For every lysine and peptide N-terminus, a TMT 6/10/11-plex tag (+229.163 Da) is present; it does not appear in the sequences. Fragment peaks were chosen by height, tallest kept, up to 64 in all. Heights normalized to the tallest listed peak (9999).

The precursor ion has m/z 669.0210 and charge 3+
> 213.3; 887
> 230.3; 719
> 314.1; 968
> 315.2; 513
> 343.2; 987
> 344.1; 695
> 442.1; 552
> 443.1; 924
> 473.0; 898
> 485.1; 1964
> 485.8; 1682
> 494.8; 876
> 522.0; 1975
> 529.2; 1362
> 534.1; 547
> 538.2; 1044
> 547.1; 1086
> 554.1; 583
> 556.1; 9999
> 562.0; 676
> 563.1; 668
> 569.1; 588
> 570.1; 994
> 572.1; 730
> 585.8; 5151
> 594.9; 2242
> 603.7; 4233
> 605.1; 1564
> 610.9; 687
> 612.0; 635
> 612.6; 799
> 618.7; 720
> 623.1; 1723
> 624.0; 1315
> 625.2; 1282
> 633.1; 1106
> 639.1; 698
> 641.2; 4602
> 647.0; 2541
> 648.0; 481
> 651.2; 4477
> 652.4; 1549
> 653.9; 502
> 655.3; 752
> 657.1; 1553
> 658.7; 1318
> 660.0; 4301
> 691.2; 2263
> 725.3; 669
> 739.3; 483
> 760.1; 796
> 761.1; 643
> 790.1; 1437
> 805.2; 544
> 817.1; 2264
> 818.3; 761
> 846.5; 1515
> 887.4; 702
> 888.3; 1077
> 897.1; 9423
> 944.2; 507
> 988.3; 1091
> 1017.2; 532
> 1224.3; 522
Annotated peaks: 314.1 y3 | 556.1 y5 | 760.1 y7 | 817.1 y8 | 1017.2 y10 | 691.2 b4 | 988.3 b7 | 494.8 b7++ | 594.9 b9++ | 623.1 b10++ | 725.3 b12++ | 790.1 b13++ | 846.5 b14++ | 897.1 b15++ | 529.2 b8-H2O++ | 585.8 b9-H2O++ | 538.2 b8++ or y5-H2O | 818.3 y8 M+1
Hits:
1. M(+15.99)SVQPTVSLGGFEITPP - 99%
Mods: oxidation on M1
Molecular formula: C87[13C]4H146N19[15N]O28S
Theoretical neutral mass: 2004.0441 Da
Precursor error: -1.4 ppm
Explained intensity: 44%
Source protein: Nucleophosmin (NPM1, P06748)
Organism: Homo sapiens
Observed mass: 2004.041 Da

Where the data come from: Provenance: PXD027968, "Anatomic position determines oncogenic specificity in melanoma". Sample from Homo sapiens. Experimental condition: strain: WM3918; material: melanoma cells; genotype: CRKL overexpression; extract: anti-V5 immunoprecipitation; multiplexed groups: V5-tagged CRKL bait (6 replicates) and untagged CRKL control (5 replicates). Peptides were generated by digestion with trypsin. The mass spectrometer used was Orbitrap Fusion Lumos, with CID as the fragmentation method. The fragment scans are low resolution (about ±0.5 m/z).